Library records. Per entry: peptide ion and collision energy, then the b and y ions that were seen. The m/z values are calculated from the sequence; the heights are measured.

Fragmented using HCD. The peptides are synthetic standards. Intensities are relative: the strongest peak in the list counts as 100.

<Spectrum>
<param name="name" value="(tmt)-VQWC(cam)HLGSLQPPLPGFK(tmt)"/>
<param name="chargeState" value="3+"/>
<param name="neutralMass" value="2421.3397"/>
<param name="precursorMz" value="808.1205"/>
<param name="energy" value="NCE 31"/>
<peak_mz>339.213 376.276 470.737 492.808 527.279 555.789 580.366 599.305 643.377 655.847 677.418 719.877 768.403 803.407 873.472 887.555 940.466 984.608 1053.550 1197.604 1310.688 1438.746</peak_mz>
<y>10 11 15 72 17 18 5 19 5 13 67 56 7 11 6 28 13 100 10 5 7 35</y>
<assignment>"y4^2" "y1" "b5^2" "y7^2" "b6^2" "b7^2" "y3" "b8^2" "b3" "b9^2" "y4" "b10^2" "b11^2" "b4" "b13^2" "y6" "b5" "y7" "b6" "b8" "b9" "b10"</assignment>
</Spectrum>

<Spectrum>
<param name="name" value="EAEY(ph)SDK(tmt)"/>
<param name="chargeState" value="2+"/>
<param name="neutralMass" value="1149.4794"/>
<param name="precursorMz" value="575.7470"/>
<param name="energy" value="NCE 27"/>
<peak_mz>201.087 330.130 376.276 411.186 475.707 491.303 511.226 573.159 578.335 821.364 950.407</peak_mz>
<y>9 12 45 7 99 47 16 8 100 52 4</y>
<assignment>"b2" "b3" "y1" "y4^2" "y5^2" "y2" "y6^2" "b4" "y3" "y4" "y5"</assignment>
</Spectrum>

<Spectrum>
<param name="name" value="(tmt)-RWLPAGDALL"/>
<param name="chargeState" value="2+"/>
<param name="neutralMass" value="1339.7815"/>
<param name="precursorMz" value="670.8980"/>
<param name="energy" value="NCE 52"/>
<peak_mz>132.102 245.186 386.271 427.266 455.777 513.290 572.351 685.435 782.487 853.525 910.546 1025.573</peak_mz>
<y>14 8 100 15 14 51 16 14 3 3 6 27</y>
<assignment>"y1" "y2" "b1" "b5^2" "b6^2" "b7^2" "b2" "b3" "b4" "b5" "b6" "b7"</assignment>
</Spectrum>

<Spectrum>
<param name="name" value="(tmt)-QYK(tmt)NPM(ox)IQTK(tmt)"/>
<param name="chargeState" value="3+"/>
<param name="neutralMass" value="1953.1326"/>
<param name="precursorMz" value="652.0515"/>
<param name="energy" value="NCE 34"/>
<peak_mz>358.229 376.276 439.779 477.323 481.781 496.800 545.326 605.382 618.844 675.386 718.466 739.416 798.963 962.554 992.593</peak_mz>
<y>27 36 18 36 18 100 18 55 45 18 45 9 18 9 18</y>
<assignment>"b1" "y1" "b3^2" "y2" "y6^2" "b4^2" "b5^2" "y3" "b6^2" "b7^2" "y4" "b8^2" "y9^2" "y6" "b4"</assignment>
</Spectrum>

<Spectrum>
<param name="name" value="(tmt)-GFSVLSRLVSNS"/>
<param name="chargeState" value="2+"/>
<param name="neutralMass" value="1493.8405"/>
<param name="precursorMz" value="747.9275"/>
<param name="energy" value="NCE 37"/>
<peak_mz>220.093 287.192 307.125 434.260 488.793 521.292 545.335 594.869 620.361 638.385 675.378 695.406 733.445 762.410 820.477 875.495 974.563 1061.595 1208.663 1275.762</peak_mz>
<y>17 58 11 33 83 35 27 28 92 31 6 87 100 15 20 31 22 32 19 8</y>
<assignment>"y2" "b1" "y3" "b2" "b7^2" "b3" "b8^2" "b9^2" "b4" "b10^2" "y6" "b11^2" "b5" "y7" "b6" "y8" "y9" "y10" "y11" "b10"</assignment>
</Spectrum>

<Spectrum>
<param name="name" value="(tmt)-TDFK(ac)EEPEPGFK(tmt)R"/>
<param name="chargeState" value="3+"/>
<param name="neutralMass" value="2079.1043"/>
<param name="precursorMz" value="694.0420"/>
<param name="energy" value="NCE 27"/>
<peak_mz>175.119 331.218 382.213 417.263 446.245 446.734 530.311 593.313 594.832 659.354 744.406 763.419 817.941 833.519 875.454 892.461 953.504 1021.504 1059.615 1247.599</peak_mz>
<y>6 4 3 100 18 2 74 4 25 2 3 8 11 5 3 14 4 26 4 11</y>
<assignment>"y1" "b1" "b4^2" "y5^2" "b2" "b5^2" "y7^2" "b3" "y8^2" "y9^2" "y10^2" "b4" "y11^2" "y5" "y12^2" "b5" "b12^2" "b6" "y7" "b8"</assignment>
</Spectrum>

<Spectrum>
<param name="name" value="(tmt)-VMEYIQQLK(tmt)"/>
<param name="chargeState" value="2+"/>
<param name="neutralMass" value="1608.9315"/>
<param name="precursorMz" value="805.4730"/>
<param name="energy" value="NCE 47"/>
<peak_mz>329.239 376.276 460.279 489.360 589.322 617.418 745.477 752.385 858.561 865.469 993.528 1021.624 1121.586</peak_mz>
<y>90 45 46 24 100 12 8 55 4 16 8 2 2</y>
<assignment>"b1" "y1" "b2" "y2" "b3" "y3" "y4" "b4" "y5" "b5" "b6" "y6" "b7"</assignment>
</Spectrum>

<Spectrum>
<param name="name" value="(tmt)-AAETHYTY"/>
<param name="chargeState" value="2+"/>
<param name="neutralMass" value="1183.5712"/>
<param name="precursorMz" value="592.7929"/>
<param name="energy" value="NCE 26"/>
<peak_mz>182.081 283.129 292.129 370.200 446.192 451.732 501.287 502.256 602.335 739.394 902.457</peak_mz>
<y>6 6 2 100 6 56 7 70 37 36 8</y>
<assignment>"y1" "y2" "y4^2" "b5^2" "y3" "b6^2" "b3" "b7^2" "b4" "b5" "b6"</assignment>
</Spectrum>

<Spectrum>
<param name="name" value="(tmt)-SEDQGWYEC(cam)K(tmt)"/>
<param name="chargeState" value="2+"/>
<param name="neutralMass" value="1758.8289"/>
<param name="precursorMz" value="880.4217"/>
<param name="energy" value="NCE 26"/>
<peak_mz>317.202 376.276 446.245 536.306 561.272 665.349 689.330 746.352 828.412 932.431 1014.492 1071.513 1095.495 1199.572 1224.537 1314.599 1384.568 1443.641</peak_mz>
<y>8 24 18 35 100 20 18 15 31 23 10 23 16 54 21 15 6 6</y>
<assignment>"b1" "y1" "b2" "y2" "b3" "y3" "b4" "b5" "y4" "b6" "y5" "y6" "b7" "y7" "b8" "y8" "b9" "y9"</assignment>
</Spectrum>

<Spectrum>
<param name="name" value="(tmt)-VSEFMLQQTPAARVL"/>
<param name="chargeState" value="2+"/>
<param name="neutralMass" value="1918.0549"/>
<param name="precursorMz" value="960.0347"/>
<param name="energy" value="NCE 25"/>
<peak_mz>329.239 387.271 416.271 458.309 545.313 626.398 692.382 727.446 823.422 844.953 855.505 894.487 936.506 983.563 1064.565 1096.647 1192.623 1227.688 1293.671 1590.831</peak_mz>
<y>100 10 24 9 49 63 32 26 36 53 20 53 38 32 17 22 14 16 36 28</y>
<assignment>"b1" "y3" "b2" "y4" "b3" "y6" "b4" "y7" "b5" "b13^2" "y8" "b14^2" "b6" "y9" "b7" "y10" "b8" "y11" "b9" "y14"</assignment>
</Spectrum>

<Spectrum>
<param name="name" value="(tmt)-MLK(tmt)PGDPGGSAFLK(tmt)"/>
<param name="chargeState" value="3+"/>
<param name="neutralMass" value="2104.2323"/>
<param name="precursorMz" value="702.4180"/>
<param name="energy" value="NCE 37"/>
<peak_mz>361.211 376.276 416.280 474.295 489.360 493.317 503.300 550.831 627.868 636.428 656.378 699.894 707.465 735.413 794.497 808.947 816.480 831.553 851.519 865.489 873.022 908.540 1005.593 1100.654 1120.620 1274.694</peak_mz>
<y>9 16 13 7 10 2 2 100 1 8 2 3 4 3 3 3 2 5 5 1 1 4 41 7 1 6</y>
<assignment>"b1" "y1" "b3^2" "b2" "y2" "b5^2" "y8^2" "b6^2" "b8^2" "y3" "b9^2" "b10^2" "y4" "b11^2" "y5" "b12^2" "y12^2" "b3" "y6" "b13^2" "y13^2" "y7" "y8" "b6" "y9" "y11"</assignment>
</Spectrum>

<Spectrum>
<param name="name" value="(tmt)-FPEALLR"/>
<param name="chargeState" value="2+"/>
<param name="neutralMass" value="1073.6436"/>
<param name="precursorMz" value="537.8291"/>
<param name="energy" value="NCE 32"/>
<peak_mz>175.119 288.203 349.713 377.239 401.287 472.324 474.291 601.367 603.334 674.371 698.420 787.455 900.539</peak_mz>
<y>59 2 3 53 2 32 2 2 31 51 100 81 39</y>
<assignment>"y1" "y2" "y6^2" "b1" "y3" "y4" "b2" "y5" "b3" "b4" "y6" "b5" "b6"</assignment>
</Spectrum>